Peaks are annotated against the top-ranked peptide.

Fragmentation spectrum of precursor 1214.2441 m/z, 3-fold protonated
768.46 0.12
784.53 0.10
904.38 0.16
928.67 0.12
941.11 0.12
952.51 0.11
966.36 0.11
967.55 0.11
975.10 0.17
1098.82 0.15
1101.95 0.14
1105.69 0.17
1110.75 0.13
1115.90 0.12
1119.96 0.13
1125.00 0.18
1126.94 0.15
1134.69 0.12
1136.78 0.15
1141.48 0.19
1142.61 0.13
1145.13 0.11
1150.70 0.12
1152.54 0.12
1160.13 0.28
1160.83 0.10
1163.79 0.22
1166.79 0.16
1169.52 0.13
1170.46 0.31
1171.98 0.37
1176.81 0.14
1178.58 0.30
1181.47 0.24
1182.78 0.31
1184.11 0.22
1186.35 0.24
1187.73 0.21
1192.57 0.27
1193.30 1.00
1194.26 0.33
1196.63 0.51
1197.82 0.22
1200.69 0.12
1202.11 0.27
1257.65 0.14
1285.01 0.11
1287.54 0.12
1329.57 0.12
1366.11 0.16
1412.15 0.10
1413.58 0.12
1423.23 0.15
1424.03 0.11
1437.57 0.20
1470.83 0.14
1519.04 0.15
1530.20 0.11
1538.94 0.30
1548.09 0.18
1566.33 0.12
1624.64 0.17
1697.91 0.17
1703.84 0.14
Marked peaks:
| m/z | ion |
|---|---|
| 768.46 | y5 |
| 1169.52 | y10 |
| 904.38 | y16(2+) |
| 1163.79 | y22(2+) |
| 1193.30 | b20(2+) |
| 1366.11 | b24(2+) |
Assignment: [TMT6plex]-NNPEYSSFFGVM[Oxidation]GASSAM[Oxidation]VFSAMGAAYGTAK[TMT6plex] (prob. 55%)
Measured neutral mass: 3639.710 Da

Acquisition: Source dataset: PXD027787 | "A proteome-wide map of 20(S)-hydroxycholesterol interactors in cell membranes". Sample origin: Mus musculus. Experimental condition: strain: NIH3T3; material: cell lysate; extract: biotinylated 20(S)-hydroxycholesterol probe pulldown; method: TMT10plex labelling, real-time search. Digestion enzyme: trypsin. Ion dissociation was performed by CID. Expect fragment mass errors of up to 0.5 m/z.